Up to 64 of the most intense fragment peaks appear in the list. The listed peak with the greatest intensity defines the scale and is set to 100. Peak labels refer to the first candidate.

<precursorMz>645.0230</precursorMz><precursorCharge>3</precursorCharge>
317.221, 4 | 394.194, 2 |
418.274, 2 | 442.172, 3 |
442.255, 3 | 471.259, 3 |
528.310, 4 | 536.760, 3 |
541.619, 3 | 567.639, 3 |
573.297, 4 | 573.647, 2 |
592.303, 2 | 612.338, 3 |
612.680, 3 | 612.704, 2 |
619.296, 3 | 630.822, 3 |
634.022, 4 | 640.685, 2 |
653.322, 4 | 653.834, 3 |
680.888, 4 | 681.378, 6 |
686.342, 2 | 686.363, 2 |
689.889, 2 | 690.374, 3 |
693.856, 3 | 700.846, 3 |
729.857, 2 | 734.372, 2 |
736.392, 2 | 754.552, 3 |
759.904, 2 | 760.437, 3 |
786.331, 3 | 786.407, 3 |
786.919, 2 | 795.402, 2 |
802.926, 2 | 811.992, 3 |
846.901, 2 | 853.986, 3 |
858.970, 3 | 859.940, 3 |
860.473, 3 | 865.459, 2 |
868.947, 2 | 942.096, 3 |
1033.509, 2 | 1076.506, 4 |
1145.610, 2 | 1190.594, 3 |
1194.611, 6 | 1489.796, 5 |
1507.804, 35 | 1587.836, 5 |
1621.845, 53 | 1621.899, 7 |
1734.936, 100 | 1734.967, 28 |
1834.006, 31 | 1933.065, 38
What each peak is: 317.221 y3, 418.274 y4, 471.259 internal KDVQ, 760.437 y7, 802.926 y15-NH3^2, 858.970 y16-H2O^2, 1489.796 y14-H2O, 1507.804 y14, 1621.845 y15, 1734.936 y16, 1834.006 y17, 1933.065 prec
Possible identities:
#1 VVLNFSGRGDKDVQTVAK	90%
Modifications: none; Theoretical neutral mass: 1932.0429 Da; Precursor mass error: +2.2 ppm; Intensity explained: 60%; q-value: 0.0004; Neutral mass: 1932.047 Da; Residues whose order the peaks leave open: F5-K11, D12-Q14, V16-K18

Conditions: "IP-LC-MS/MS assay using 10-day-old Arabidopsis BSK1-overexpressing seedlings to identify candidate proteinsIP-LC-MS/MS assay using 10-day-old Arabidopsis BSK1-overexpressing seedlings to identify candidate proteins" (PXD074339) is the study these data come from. The material is from Arabidopsis thaliana. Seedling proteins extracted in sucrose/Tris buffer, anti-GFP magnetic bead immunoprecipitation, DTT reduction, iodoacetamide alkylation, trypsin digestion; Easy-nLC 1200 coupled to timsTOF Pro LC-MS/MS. Recorded for this sample: material: seedlings; time: 10 days; extract: anti-GFP immunoprecipitation. The proteins underwent trypsin digestion. These are CID spectra acquired on timsTOF Pro.